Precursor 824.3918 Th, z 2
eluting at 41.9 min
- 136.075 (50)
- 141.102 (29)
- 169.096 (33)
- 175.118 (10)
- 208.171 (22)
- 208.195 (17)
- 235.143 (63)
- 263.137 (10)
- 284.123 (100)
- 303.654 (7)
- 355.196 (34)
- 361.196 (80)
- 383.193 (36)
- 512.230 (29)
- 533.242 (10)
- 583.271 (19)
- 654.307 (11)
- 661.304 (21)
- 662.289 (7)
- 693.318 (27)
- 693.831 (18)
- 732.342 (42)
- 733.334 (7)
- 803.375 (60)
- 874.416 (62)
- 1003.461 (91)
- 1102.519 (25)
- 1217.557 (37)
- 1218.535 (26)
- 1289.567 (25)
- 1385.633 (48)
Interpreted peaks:
| m/z | ion |
|---|---|
| 175.12 | y1 |
| 361.20 | y2 |
| 533.24 | y4 |
| 661.30 | y5 |
| 732.34 | y6 |
| 803.38 | y7 |
| 874.42 | y8 |
| 1003.46 | y9 |
| 1102.52 | y10 |
| 1217.56 | y11 |
| 1385.63 | y13 |
| 693.32 | y13^2 |
| 263.14 | b2 |
| 235.14 | a2 |
| 141.10 | internal-PA-CO |
| 169.10 | internal-PA |
| 284.12 | internal-PAD |
| 383.19 | internal-VPAD |
| 512.23 | internal-PADVE |
| 583.27 | internal-PADVEA |
| 136.08 | imm. Y |
Best candidate: YVPADVEAAAQGDWR
Chance of being right: 99%
Formula: C73H106N20O24 | Precursor mass error: +0.1 ppm | Source protein: Leucine--tRNA ligase (leuS, A0ABN5CYG0) | Residues: 5-19 | Measured neutral mass: 1646.769 Da

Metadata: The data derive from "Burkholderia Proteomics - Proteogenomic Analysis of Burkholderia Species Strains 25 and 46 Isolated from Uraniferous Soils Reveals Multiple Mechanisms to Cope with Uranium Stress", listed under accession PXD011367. organism=Burkholderia sp. H5.7(2011). Two Burkholderia strains isolated from uranium-contaminated soil were grown in microcosms with or without uranyl nitrate to study how they cope with uranium stress. Cell proteomes from treated and untreated cultures at day 1, the time of maximum uranium depletion, were compared by label-free shotgun proteomics alongside genome sequencing. Recorded for this sample: strain: SRS-46; genome: SAMN08567954; material: cells; treatment: uranyl nitrate; dose: 1000 µM uranium; time: 1 day; medium: 4 M medium with 0.04% yeast extract. Proteins were proteolysed with trypsin. Run on Q Exactive.